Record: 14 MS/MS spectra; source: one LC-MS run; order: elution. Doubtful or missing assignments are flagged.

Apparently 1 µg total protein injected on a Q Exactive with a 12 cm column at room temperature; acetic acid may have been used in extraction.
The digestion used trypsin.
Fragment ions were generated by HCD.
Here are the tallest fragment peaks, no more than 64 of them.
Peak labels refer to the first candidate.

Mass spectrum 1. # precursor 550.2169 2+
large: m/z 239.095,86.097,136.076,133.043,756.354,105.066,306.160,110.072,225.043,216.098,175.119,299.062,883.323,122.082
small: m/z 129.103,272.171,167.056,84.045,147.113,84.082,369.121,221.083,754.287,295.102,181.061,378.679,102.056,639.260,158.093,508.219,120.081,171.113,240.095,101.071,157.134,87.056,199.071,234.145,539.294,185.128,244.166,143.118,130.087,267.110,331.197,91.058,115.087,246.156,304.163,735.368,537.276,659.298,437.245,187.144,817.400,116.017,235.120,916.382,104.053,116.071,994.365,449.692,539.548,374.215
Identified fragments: 175.12 [y1]; 306.16 [y2]; 508.22 [y4]; 639.26 [y5]; 754.29 [y6]; 883.32 [y7]; 216.10 [b2]; 158.09 [y1-NH3]; 994.37 [y8-NH3]; 199.07 [b2-NH3]; 84.05 [Imm-E-H2O]; 101.07 [Imm-Q]; 102.06 [Imm-E]; 104.05 [Imm-M]
Possible identities:
1. SQEDMSDMR with an M+1 precursor - 0.99
Chemical formula: C40H67N13O19S2

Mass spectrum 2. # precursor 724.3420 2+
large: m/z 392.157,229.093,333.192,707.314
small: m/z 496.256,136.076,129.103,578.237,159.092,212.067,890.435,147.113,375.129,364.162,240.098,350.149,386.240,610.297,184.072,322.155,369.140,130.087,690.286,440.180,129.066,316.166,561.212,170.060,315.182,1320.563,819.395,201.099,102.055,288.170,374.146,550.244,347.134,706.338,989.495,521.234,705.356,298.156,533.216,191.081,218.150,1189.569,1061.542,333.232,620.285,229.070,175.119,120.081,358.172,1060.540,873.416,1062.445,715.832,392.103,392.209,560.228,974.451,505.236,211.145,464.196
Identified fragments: 175.12 [y1]; 505.24 [y4]; 705.36 [y6]; 819.40 [y7]; 890.44 [y8]; 989.50 [y9]; 1060.54 [y10]; 1189.57 [y11]; 873.42 [y8-NH3]; 240.10 [b2-H2O]; 369.14 [b3-H2O]; 440.18 [b4-H2O]; 102.06 [a1]; 1061.54 [y10 13C]
Possible identities:
1. EQEAVANTVSQDR with an M+1 precursor - 0.90
Chemical formula: C57H95N19O25

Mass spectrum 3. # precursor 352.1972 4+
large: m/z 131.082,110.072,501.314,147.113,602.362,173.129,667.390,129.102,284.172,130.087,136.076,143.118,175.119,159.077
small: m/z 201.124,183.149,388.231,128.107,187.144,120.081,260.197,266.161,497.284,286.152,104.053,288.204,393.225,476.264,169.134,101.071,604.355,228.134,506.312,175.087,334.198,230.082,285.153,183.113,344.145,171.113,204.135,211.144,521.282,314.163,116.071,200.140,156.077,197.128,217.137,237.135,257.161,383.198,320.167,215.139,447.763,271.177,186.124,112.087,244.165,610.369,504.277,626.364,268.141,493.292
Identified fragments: 147.11 [y1]; 260.20 [y2]; 626.36 [y5]; 211.14 [b2]; 129.10 [y1-H2O]; 130.09 [y1-NH3]; 183.15 [a2]; 101.07 [Imm-Q]; 104.05 [Imm-M]; 110.07 [Imm-H]
Possible identities:
1. PIMSTHIHQTIK - 0.50
2. something unlisted - 0.50

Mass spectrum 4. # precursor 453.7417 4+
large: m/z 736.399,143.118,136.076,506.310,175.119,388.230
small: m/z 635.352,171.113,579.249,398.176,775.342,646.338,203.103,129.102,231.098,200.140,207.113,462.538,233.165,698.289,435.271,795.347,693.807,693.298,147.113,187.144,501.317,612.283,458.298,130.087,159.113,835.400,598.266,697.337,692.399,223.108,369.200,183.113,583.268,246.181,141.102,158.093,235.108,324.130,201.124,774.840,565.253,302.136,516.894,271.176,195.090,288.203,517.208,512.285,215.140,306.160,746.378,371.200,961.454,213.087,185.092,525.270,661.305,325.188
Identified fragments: 147.11 [y1]; 246.18 [y2]; 512.29 [y4]; 835.40 [y7]; 525.27 [y9++]; 129.10 [y1-H2O]; 130.09 [y1-NH3]; 746.38 [b7-NH3]; 200.14 [a2]
Possible identities:
1. NLEGHVLTIEGHHEVK - 0.70
2. something unlisted - 0.30

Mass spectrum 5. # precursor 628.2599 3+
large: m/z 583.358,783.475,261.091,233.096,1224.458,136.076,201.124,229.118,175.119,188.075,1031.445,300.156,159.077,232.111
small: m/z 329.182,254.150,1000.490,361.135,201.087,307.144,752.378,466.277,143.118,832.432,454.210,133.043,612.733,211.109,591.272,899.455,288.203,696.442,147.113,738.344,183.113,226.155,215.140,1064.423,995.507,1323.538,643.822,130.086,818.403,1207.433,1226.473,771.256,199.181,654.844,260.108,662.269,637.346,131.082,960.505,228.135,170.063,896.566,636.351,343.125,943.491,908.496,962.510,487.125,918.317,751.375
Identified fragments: 147.11 [y1]; 307.14 [y2]; 454.21 [y3]; 591.27 [y4]; 738.34 [y5]; 1064.42 [y8]; 1224.46 [y9]; 612.73 [y9++]; 1323.54 [y10]; 662.27 [y10++]; 261.09 [b2]; 130.09 [y1-NH3]; 1207.43 [y9-NH3]; 233.10 [a2]; 300.16 [int(VEA)]; 487.13 [int(C(cam)N(-nh3)ND)]; 133.04 [Imm-C(cam)]
Possible identities:
1. MEVEAVC(cam)N(-nh3)NDFHFC(cam)K - 0.35
2. MEVEAVC(cam)NN(-nh3)DFHFC(cam)K - 0.35
3. something unlisted - 0.30
The site of the modification is ambiguous.

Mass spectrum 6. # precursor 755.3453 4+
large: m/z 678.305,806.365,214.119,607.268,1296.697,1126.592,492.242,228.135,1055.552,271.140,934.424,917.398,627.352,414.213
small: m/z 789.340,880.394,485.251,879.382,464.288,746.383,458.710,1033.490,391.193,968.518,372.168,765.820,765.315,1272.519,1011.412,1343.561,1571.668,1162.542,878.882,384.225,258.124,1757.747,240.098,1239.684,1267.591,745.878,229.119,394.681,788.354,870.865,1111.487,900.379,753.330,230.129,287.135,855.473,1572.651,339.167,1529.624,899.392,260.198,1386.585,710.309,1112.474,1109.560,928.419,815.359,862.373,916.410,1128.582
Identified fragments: 391.19 [y3]; 492.24 [y4]; 607.27 [y5]; 678.31 [y6]; 806.37 [y7]; 934.42 [y8]; 1033.49 [y9]; 1162.54 [y10]; 228.14 [b2]; 414.21 [b3]; 485.25 [b4]; 878.88 [b14++]; 928.42 [b15++]; 287.14 [y2-NH3]; 788.35 [y7-H2O]; 789.34 [y7-NH3]; 394.68 [y7-H2O++]; 916.41 [y8-H2O]; 917.40 [y8-NH3]; 458.71 [y8-H2O++]; 229.12 [int(EV)]; 230.13 [int(WA-CO)]; 258.12 [int(WA)]; 372.17 [int(WAN)]; 879.38 [b14++ 13C]
Possible identities:
1. NIWANFTEEQHQEEVEVQQADTSER with an M+1 precursor - 0.90
Chemical formula: C127H189N37O49

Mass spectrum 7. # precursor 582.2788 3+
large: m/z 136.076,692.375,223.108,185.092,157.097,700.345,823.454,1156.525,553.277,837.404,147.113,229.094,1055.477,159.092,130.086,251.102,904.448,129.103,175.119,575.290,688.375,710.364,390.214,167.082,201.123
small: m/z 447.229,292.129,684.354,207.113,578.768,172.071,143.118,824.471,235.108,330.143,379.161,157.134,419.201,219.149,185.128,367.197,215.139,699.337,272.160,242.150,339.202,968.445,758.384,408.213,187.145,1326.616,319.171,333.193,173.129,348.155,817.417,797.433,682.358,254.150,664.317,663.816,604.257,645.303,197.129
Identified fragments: 147.11 [y1]; 333.19 [y2]; 390.21 [y3]; 553.28 [y4]; 700.35 [y5]; 837.40 [y6]; 968.45 [y7]; 1055.48 [y8]; 1156.53 [y9]; 578.77 [y9++]; 663.82 [y11++]; 699.34 [y12++]; 185.09 [b2]; 348.16 [b3]; 129.10 [y1-H2O]; 130.09 [y1-NH3]; 167.08 [b2-H2O]; 330.14 [b3-H2O]; 157.10 [a2]; 187.15 [int(IT-CO)]; 197.13 [int(IT-H2O)]; 207.11 [int(YA-CO)]; 215.14 [int(IT)]; 223.11 [int(SY-CO)]; 235.11 [int(YA)]; 242.15 [int(AGI)]; 251.10 [int(SY)]; 254.15 [int(GIT-H2O)]; 272.16 [int(GIT)]; 292.13 [int(YAG)]; 379.16 [int(SYAG)]; 136.08 [Imm-Y]; 159.09 [Imm-W]; 664.32 [y11++ 13C]
Possible identities:
1. PSYAGITSMHFYGWK - 0.99
Chemical formula: C83H113N19O21S

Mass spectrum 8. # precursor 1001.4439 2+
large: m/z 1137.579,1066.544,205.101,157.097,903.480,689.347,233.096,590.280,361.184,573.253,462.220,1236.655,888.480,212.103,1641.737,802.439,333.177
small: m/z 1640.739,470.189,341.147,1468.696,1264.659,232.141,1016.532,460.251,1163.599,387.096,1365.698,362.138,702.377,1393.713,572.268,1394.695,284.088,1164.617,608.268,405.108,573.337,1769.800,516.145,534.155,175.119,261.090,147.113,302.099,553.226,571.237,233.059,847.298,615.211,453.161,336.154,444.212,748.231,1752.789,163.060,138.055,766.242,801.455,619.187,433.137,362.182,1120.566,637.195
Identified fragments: 147.11 [y1]; 333.18 [y3]; 462.22 [y4]; 590.28 [y5]; 689.35 [y6]; 802.44 [y7]; 903.48 [y8]; 1066.54 [y9]; 1137.58 [y10]; 1236.66 [y11]; 1365.70 [y12]; 1468.70 [y13]; 1640.74 [y15]; 1769.80 [y16]; 233.10 [b2]; 362.14 [b3]; 637.20 [b6]; 766.24 [b7]; 444.21 [y4-H2O]; 572.27 [y5-H2O]; 573.25 [y5-NH3]; 619.19 [b6-H2O]; 748.23 [b7-H2O]; 847.30 [b8-H2O]; 205.10 [a2]; 233.06 [int(CE)]; 261.09 [int(ME)]; 284.09 [int(EGD-H2O)]; 302.10 [int(EGD)]; 336.15 [int(AYT)]; 405.11 [int(EGDC)]; 433.14 [int(MEGD)]; 1641.74 [y15 13C]
Possible identities:
1. TMEGDCEVAYTIVQEGEK - 0.99
Chemical formula: C83H132N20O33S2

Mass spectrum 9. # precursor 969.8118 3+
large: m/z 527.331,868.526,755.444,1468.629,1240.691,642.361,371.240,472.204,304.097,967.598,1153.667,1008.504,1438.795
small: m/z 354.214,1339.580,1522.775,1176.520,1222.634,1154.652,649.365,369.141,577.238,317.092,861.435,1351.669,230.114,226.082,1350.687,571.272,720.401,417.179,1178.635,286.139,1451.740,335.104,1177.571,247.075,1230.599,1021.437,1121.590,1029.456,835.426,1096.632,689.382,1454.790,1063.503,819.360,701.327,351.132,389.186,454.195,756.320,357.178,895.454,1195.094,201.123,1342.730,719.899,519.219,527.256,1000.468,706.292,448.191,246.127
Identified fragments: 371.24 [y3]; 527.33 [y5]; 642.36 [y6]; 755.44 [y7]; 868.53 [y8]; 967.60 [y9]; 1096.63 [y10]; 1153.67 [y11]; 1240.69 [y12]; 1438.80 [y14]; 719.90 [y14++]; 335.10 [b3]; 448.19 [b4]; 519.22 [b5]; 1029.46 [b9]; 1176.52 [b10]; 1339.58 [b11]; 1468.63 [b12]; 354.21 [y3-NH3]; 317.09 [b3-H2O]; 286.14 [int(PTS)]; 472.20 [int(PTSGE)]; 571.27 [int(PTSGEV)]; 577.24 [int(EHFY)]; 720.40 [y14++ 13C]
Possible identities:
1. SSC(cam)IAMLEHFYEPTSGEVLIDGVPVR with an M+1 precursor - 0.99
Chemical formula: C128H200N32O41S2

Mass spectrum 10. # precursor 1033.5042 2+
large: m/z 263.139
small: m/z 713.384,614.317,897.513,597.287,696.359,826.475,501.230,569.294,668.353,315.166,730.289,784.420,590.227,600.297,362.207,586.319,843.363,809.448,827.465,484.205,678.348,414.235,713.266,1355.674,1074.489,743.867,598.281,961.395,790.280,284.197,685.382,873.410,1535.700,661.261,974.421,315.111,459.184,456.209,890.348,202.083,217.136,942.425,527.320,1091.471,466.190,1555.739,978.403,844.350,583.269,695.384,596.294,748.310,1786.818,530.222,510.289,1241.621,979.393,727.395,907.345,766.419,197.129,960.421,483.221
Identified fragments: 263.14 [y2]; 362.21 [y3]; 501.23 [b5]; 614.32 [b6]; 713.38 [b7]; 826.48 [b8]; 897.51 [b9]; 1241.62 [b13]; 1355.67 [b14]; 483.22 [b5-H2O]; 484.21 [b5-NH3]; 596.29 [b6-H2O]; 597.29 [b6-NH3]; 695.38 [b7-H2O]; 696.36 [b7-NH3]; 809.45 [b8-NH3]; 1555.74 [b16-H2O]; 1786.82 [b18-NH3]; 586.32 [a6]; 197.13 [int(VP)]; 202.08 [int(SN)]; 284.20 [int(VLA)]; 315.17 [int(SNI)]; 414.24 [int(SNIV)]
Possible identities:
1. LGESNIVLAGGTENMSMVPF - 0.90
Chemical formula: C89H144N22O30S2

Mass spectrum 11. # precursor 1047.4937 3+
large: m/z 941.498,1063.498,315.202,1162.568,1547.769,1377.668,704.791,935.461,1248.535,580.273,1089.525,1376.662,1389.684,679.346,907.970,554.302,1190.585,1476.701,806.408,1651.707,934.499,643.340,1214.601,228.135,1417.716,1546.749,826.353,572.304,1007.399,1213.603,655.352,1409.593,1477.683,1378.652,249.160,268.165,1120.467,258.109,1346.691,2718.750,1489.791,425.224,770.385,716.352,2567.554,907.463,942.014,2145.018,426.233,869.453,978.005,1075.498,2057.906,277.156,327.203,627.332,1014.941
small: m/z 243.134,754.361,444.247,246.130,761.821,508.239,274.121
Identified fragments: 315.20 [y3]; 444.25 [y4]; 572.30 [y5]; 643.34 [y6]; 806.41 [y7]; 935.46 [y8]; 1063.50 [y9]; 1162.57 [y10]; 1389.68 [y12]; 277.16 [b2]; 1007.40 [b8]; 1120.47 [b9]; 1248.54 [b10]; 704.79 [b11++]; 426.23 [y4-H2O]; 554.30 [y5-H2O]; 1190.59 [y20-H2O++]; 249.16 [a2]; 327.20 [int(VNL)]
Possible identities:
1. LYMDSMHELQC(cam)LEVNLVQEYAQEPAK with an M+2 precursor - 0.98
Chemical formula: C136H212N34O45S3

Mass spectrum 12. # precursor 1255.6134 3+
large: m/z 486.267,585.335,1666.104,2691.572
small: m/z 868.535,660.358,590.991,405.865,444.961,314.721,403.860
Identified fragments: 486.27 [y4]; 585.34 [y5]; 868.54 [y8]
Possible identities:
1. VEC(cam)ALLNC(cam)PIVDNIC(cam)VYGSGMEDSVVALVVPNQK with an M+2 precursor - 0.25
2. VEC(cam)ALLN(deam)C(cam)PIVDNIC(cam)VYGSGMEDSVVALVVPNQK with an M+1 precursor - 0.15
3. VEC(cam)ALLNC(cam)PIVDN(deam)IC(cam)VYGSGMEDSVVALVVPNQK with an M+1 precursor - 0.15
4. something unlisted - 0.45
The 1 Da shift has two readings: isotope or deamidation.

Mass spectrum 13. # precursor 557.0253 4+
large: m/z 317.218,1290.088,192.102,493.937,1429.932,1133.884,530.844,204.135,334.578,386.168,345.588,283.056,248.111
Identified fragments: 204.14 [y2]; 317.22 [y3]
Possible identities:
1. LAEQGVDIMC(cam)NGSGSHHILGK with an M+2 precursor - 0.60
2. something unlisted - 0.40

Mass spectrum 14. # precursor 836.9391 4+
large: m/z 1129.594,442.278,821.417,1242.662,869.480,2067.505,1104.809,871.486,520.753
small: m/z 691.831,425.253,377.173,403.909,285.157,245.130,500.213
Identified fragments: 442.28 [y4]; 869.48 [y8]; 1129.59 [y10]; 245.13 [b2]; 425.25 [y4-NH3]; 500.21 [int(PMVDG)]
Possible identities:
1. MLVMSDVQEPFVPMVDGLLLPYNEALPGLR with an M+1 precursor - 0.60
2. something unlisted - 0.40